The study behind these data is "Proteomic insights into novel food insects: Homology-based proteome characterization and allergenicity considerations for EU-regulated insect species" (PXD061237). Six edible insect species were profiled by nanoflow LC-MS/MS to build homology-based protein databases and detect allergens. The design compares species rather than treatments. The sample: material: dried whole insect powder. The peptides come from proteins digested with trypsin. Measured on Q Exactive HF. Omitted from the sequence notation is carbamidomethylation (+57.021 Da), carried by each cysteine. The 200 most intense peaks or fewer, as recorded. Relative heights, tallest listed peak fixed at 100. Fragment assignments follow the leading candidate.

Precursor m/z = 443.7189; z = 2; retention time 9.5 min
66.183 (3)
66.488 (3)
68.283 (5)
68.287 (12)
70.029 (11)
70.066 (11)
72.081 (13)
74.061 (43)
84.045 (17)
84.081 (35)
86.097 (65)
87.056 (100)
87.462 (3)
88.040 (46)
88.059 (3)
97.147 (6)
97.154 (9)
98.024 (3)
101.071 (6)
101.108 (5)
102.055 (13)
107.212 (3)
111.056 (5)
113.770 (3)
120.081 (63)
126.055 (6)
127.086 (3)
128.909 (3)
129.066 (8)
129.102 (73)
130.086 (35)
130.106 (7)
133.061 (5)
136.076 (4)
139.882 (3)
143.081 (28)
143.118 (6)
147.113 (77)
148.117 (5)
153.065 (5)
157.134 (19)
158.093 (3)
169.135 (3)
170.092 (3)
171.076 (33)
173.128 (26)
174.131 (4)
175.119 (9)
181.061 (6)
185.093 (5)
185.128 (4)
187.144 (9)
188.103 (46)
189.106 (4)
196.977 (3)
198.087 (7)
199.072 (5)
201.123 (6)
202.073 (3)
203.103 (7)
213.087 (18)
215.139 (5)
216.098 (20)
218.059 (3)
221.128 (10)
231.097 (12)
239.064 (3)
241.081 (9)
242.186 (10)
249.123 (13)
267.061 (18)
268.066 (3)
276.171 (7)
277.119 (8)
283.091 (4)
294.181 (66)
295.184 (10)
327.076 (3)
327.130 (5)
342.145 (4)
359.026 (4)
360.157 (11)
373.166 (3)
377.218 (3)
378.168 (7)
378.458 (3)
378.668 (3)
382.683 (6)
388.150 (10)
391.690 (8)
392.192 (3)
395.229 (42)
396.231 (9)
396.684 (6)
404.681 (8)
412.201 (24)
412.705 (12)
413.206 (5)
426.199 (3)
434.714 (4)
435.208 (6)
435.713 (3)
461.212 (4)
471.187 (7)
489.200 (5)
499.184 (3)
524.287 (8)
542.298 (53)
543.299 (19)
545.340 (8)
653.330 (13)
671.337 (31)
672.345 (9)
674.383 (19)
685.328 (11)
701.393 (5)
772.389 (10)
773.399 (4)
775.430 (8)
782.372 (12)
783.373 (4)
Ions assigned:
| m/z | ion |
|---|---|
| 147.113 | y1 +K |
| 294.181 | y2 +F |
| 395.229 | y3 +T |
| 542.298 | y4 +F |
| 671.337 | y5 +E |
| 772.389 | y6 +T |
| 216.098 | b2 +NT |
| 129.102 | y1-H2O |
| 130.086 | y1-NH3 |
| 276.171 | y2-H2O |
| 377.218 | y3-H2O |
| 524.287 | y4-H2O |
| 653.330 | y5-H2O |
| 198.087 | b2-H2O |
| 199.072 | b2-NH3 |
| 327.130 | b3-H2O |
| 87.056 | a1 |
| 188.103 | a2 |
| 434.714 | prec-H2O++ |
| 435.208 | prec-NH3++ |
| 360.157 | internal-TEF-H2O |
| 378.168 | internal-TEF |
| 74.061 | imm. T |
| 84.045 | imm. E-H2O |
| 84.081 | imm. K-NH3 |
| 101.108 | imm. K |
| 102.055 | imm. E |
| 120.081 | imm. F |
| 88.059 | a1 iso1 |
| 130.106 | y1-H2O iso1 |
| 148.117 | y1 iso1 |
| 189.106 | a2 iso1 |
| 295.184 | y2 iso1 |
| 396.231 | y3 iso1 |
| 435.713 | prec-NH3++ iso1 |
| 543.299 | y4 iso1 |
| 672.345 | y5 iso1 |
| 773.399 | y6 iso1 |
Best match: NTEFTFK, high
Elemental formula: C41H59N9O13 | Monoisotopic mass: 885.4232 Da | Precursor mass error: +0.0 ppm | Backbone bonds with an ion: 6 of 6 | From protein: Fatty acid-binding protein, muscle (P41509)